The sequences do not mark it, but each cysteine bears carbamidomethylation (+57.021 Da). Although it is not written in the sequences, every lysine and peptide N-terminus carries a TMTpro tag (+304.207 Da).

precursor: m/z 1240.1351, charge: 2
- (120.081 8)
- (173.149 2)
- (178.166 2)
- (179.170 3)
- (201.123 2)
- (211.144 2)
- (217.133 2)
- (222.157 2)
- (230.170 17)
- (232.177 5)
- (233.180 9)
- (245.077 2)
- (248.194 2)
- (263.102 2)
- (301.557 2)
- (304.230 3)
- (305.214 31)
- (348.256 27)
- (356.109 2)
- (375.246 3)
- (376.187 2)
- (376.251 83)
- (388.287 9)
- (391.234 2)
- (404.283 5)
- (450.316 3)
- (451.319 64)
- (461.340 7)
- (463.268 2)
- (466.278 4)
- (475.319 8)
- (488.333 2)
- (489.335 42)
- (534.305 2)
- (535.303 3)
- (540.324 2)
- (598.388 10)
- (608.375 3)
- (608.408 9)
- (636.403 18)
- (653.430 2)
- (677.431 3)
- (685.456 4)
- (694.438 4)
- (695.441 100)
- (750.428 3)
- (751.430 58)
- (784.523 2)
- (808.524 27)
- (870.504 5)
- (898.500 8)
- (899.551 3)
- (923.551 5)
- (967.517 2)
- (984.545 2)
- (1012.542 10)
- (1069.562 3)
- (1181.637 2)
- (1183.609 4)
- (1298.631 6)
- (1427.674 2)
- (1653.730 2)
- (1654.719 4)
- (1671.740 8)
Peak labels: 451.32: y1 +K, 598.39: y2 +F, 695.44: y3 +P, 808.52: y4 +L, 923.55: y5 +D, 1181.64: y7 +EE, 376.25: b1 +A, 489.34: b2 +L, 636.40: b3 +F, 751.43: b4 +D, 898.50: b5 +F, 1012.54: b6 +N, 1069.56: b7 +G, 1183.61: b8 +N, 1298.63: b9 +D, 1427.67: b10 +E, 1671.74: b12 +ED, 677.43: y3-H2O, 1653.73: b12-H2O, 1654.72: b12-NH3, 348.26: a1, 461.34: a2, 608.41: a3, 870.50: a5, 984.55: a6, 211.14: internal LP, 245.08: internal DE, 263.10: internal FD, 376.19: internal LFD, 120.08: immonium F, 305.21: intact tag
Best match: ALFDFNGNDEEDLPFK
ID confidence: 99%
Monoisotopic mass: 2478.2564 Da | Mass error: -0.3 ppm | Backbone bonds with an ion: 15 of 15 | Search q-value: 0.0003 | Protein's organism: Rattus norvegicus | Observed mass: 2478.256 Da | Residues the ladder does not order: none

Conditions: Sample origin: Rattus norvegicus. The sample: material: whole brain. The peptides come from proteins digested with trypsin. Fragmentation was carried out by HCD, with Orbitrap Fusion as the instrument.